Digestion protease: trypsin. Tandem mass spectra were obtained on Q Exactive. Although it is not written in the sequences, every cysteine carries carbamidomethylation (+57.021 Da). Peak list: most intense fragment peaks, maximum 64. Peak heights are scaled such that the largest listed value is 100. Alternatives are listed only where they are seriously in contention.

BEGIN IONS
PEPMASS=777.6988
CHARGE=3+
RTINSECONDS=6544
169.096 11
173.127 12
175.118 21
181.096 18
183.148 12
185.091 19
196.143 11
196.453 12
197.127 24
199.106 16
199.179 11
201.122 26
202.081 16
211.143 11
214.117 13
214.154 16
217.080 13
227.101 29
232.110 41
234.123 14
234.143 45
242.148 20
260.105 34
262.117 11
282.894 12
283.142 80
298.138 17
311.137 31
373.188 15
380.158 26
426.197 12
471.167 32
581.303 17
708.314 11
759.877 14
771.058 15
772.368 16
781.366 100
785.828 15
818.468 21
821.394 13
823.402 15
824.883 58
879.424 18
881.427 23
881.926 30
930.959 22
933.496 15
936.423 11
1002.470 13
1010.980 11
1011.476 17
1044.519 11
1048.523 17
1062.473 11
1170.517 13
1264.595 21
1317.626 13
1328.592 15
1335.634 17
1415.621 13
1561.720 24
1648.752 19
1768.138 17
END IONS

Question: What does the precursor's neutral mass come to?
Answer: First m/z − 1.00728, then × 3: 2330.075 Da.

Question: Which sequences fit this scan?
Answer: FYCVLSPEASEDDISRLDSK, probability 0.99

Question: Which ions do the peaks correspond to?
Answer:
173.127	internal LS-CO
185.091	internal SP
199.106	internal PE-CO
201.122	internal LS
217.080	internal SE
227.101	internal PE
232.110	internal CV-CO
234.143	y2+
260.105	internal CV
283.142	a2+
298.138	internal PEA
311.137	b2+
373.188	internal CVL
471.167	b3+
772.368	y14-H2O++
781.366	y14++
818.468	y7+
824.883	y15++
881.427	y16++
881.926	y16++ M+1
930.959	y17++
933.496	y8+
1010.980	y18++
1011.476	y18++ M+1
1048.523	y9+
1264.595	y11+
1317.626	y12-H2O+
1335.634	y12+
1561.720	y14+
1648.752	y15+

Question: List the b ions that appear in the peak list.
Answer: b2 and b3.